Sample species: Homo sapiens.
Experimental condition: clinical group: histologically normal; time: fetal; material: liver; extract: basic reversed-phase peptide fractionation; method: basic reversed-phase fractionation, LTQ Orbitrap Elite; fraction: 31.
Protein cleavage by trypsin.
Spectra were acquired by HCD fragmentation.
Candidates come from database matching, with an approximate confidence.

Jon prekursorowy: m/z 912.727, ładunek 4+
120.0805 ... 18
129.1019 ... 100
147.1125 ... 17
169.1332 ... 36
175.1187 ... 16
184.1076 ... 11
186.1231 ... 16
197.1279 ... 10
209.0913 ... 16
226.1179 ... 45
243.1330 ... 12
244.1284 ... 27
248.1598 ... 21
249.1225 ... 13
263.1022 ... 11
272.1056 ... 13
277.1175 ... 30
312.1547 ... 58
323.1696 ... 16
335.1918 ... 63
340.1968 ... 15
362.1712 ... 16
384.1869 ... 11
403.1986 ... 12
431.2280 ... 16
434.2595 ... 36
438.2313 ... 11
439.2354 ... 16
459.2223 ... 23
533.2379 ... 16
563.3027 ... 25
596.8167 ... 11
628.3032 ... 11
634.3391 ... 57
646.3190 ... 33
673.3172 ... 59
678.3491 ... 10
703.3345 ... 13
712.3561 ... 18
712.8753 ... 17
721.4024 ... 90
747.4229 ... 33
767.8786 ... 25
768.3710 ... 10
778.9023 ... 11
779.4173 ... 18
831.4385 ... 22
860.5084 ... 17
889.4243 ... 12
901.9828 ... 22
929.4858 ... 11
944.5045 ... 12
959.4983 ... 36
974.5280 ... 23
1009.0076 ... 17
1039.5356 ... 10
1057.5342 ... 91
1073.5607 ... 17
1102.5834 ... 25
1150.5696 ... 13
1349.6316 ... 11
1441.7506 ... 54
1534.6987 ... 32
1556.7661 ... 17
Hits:
1) DKGTMLGKIEFEGQPVDFVDPNKQNLIAEVSTK, 99%
Elemental formula: C161H259N41O53S | Calculated monoisotopic mass: 3646.8553 Da | Source protein: Carbamoyl-phosphate synthase [ammonia], mitochondrial (CPS1, P31327) | Location: 175-207 | Taxon: Homo sapiens | Measured neutral mass: 3646.879 Da
Assigned peaks:
120.0805 ... 18 "F immonium"
129.1019 ... 100 "y1-18"
147.1125 ... 17 "y1"
169.1332 ... 36 "int(PV-28)"
175.1187 ... 16 "none"
184.1076 ... 11 "none"
186.1231 ... 16 "int(KG)"
197.1279 ... 10 "int(PV)"
209.0913 ... 16 "none"
226.1179 ... 45 "b2-18"
243.1330 ... 12 "int(IE)"
244.1284 ... 27 "b2"
248.1598 ... 21 "y2"
249.1225 ... 13 "int(EF-28)"
263.1022 ... 11 "int(DF)"
272.1056 ... 13 "none"
277.1175 ... 30 "int(EF)"
312.1547 ... 58 "int(PVD)"
323.1696 ... 16 "none"
335.1918 ... 63 "y3"
340.1968 ... 15 "int(PNK)"
362.1712 ... 16 "int(VDF)"
384.1869 ... 11 "b4-18"
403.1986 ... 12 "int(GTML)"
431.2280 ... 16 "none"
434.2595 ... 36 "y4"
438.2313 ... 11 "none"
439.2354 ... 16 "none"
459.2223 ... 23 "int(PVDF)"
533.2379 ... 16 "b5"
563.3027 ... 25 "y5"
596.8167 ... 11 "none"
628.3032 ... 11 "none"
634.3391 ... 57 "y6"
646.3190 ... 33 "b6"
673.3172 ... 59 "int(PVDFVD)"
678.3491 ... 10 "none"
703.3345 ... 13 "none"
712.3561 ... 18 "none"
712.8753 ... 17 "none"
721.4024 ... 90 "y13^2"
747.4229 ... 33 "y7"
767.8786 ... 25 "b14^2"
768.3710 ... 10 "none"
778.9023 ... 11 "none"
779.4173 ... 18 "none"
831.4385 ... 22 "b8"
860.5084 ... 17 "y8"
889.4243 ... 12 "none"
901.9828 ... 22 "y16^2"
929.4858 ... 11 "none"
944.5045 ... 12 "none"
959.4983 ... 36 "y17^2"
974.5280 ... 23 "none"
1009.0076 ... 17 "none"
1039.5356 ... 10 "none"
1057.5342 ... 91 "none"
1073.5607 ... 17 "b10"
1102.5834 ... 25 "none"
1150.5696 ... 13 "none"
1349.6316 ... 11 "none"
1441.7506 ... 54 "none"
1534.6987 ... 32 "none"
1556.7661 ... 17 "none"